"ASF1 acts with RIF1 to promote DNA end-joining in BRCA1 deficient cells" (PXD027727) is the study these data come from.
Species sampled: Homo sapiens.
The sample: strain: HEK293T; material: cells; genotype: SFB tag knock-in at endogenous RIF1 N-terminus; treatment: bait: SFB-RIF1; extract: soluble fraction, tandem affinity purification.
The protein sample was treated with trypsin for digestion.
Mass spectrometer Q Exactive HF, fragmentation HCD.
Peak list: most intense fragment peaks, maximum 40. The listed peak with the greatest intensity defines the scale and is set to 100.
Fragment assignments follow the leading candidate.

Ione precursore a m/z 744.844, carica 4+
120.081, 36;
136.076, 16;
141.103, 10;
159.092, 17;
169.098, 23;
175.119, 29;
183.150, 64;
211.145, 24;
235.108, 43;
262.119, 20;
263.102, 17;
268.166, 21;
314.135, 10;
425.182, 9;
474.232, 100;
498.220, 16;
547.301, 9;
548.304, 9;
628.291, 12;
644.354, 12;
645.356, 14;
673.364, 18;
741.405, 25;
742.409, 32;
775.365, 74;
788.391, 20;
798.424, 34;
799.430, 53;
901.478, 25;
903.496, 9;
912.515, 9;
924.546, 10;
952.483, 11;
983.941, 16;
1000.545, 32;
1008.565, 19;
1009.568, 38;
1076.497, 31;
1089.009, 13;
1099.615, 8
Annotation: 175.12: y1, 474.23: y4, 775.37: y13(2+), 983.94: y17(2+), 1089.01: y19(2+), 263.10: b2, 235.11: a2, 268.17: int APV, 425.18: int FNY, 120.08: imm(F), 136.08: imm(Y)
Proposed peptide: DFFNYLPLSSQDPAPVREC[+71.0371]HDPSDR, fairly high
Taxon: Homo sapiens | Measured neutral mass: 2975.347 Da
Probable co-eluting peptide: GGSWVVIDSSINPR/2 at m/z 743.89, with 673.36: y6, 788.39: y7, 901.48: y8, 1000.55: y9, 1099.62: y10